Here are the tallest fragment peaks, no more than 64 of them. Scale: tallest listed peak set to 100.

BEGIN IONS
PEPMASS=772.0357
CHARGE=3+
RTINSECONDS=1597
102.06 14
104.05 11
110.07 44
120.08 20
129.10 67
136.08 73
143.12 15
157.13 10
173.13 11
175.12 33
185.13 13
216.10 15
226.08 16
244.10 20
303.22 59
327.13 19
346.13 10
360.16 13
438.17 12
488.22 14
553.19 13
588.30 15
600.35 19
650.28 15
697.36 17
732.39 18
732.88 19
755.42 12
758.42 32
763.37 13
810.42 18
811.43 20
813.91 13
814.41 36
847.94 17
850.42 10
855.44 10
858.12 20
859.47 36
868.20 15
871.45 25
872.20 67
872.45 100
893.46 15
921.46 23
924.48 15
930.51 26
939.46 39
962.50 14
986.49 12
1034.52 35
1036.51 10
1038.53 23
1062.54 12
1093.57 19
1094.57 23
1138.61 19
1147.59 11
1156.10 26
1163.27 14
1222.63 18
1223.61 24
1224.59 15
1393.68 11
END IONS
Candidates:
  ENTEDVYAGIEYATGTPEAKR - 0.99
Mass error: +4.0 ppm | Intensity explained: 32% | From protein: isocitrate dehydrogenase (NADP(+)) (C3Y92_12950, A0A4P6HM41) | Stretches of unproven order: E1-N2, T3-V6, A8-I10, G15-T16, P17-A19
Marked peaks: 175.12 -> y1, 303.22 -> y2, 600.35 -> y5, 758.42 -> y7, 859.47 -> y8, 930.51 -> y9, 1093.57 -> y10, 1222.63 -> y11, 732.39 -> y14(2+), 813.91 -> y15(2+), 244.10 -> b2, 226.08 -> b2-18, 327.13 -> b3-18, 102.06 -> a1, 216.10 -> a2, 346.13 -> int TED, 136.08 -> imm(Y), 1094.57 -> y10 iso1

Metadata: Conditions of this sample: material: cells; genotype: wild type; treatment: electron donor: ethanol; dose: 20 mM; medium: sulfate basal medium with cobalt and vitamin B12; time: mid-exponential phase. Peptides were generated by digestion with trypsin. Mass spectrometer Orbitrap Exploris 480, fragmentation HCD.